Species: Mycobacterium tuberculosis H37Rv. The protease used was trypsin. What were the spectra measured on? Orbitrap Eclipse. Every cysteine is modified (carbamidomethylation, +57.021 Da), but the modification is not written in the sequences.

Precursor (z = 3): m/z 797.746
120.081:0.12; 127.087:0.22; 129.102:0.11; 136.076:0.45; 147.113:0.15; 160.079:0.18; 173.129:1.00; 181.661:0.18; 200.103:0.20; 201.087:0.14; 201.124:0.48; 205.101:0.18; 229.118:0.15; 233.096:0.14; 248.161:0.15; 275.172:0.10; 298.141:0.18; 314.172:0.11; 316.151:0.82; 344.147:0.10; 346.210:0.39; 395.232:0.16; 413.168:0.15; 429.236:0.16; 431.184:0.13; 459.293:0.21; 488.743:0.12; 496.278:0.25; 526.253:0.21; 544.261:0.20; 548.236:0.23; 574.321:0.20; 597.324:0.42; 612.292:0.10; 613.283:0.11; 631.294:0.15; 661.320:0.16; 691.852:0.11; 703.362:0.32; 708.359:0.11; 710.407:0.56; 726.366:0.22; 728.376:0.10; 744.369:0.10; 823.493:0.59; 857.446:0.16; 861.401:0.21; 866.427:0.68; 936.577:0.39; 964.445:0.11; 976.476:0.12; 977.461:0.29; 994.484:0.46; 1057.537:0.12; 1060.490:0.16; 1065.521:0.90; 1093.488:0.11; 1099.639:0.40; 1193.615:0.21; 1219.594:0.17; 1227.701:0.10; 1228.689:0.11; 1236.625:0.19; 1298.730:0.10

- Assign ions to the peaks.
  - 316.15: int(SDL)
- 823.49: y7+
- 710.41: y6+
- 136.08: imm. Y
- 597.32: y5+
- 1099.64: y9+
- 936.58: y8+
- 496.28: y4+
- 548.24: int(PTFSD)
- 298.14: int(SDL-H2O)
- 205.10: a2+
- 661.32: int(PTFSDL)
- 395.23: y3+
- 147.11: y1+
- 248.16: y2+
- 233.10: b2+
- 120.08: imm. F
- 129.10: y1-H2O+
- 1093.49: b10+
- 314.17: int(LAE)
- 964.45: b9+
- 1298.73: y11+
- 1227.70: y10+

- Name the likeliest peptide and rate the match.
  1. MTPTFSDLAEAQYLLLTTFTK (near certain)

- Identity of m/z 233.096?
  The annotation at m/z 233.096 is b2+, which stands for the first 2 residues (MT), charge 1+.

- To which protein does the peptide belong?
  Conserved protein (Rv2061c, O86340), residues 1 to 21.

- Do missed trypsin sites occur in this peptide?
  No, none.

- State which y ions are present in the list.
  y1, y2, y3, y4, y5, y6, y7, y8, y9, y10 and y11.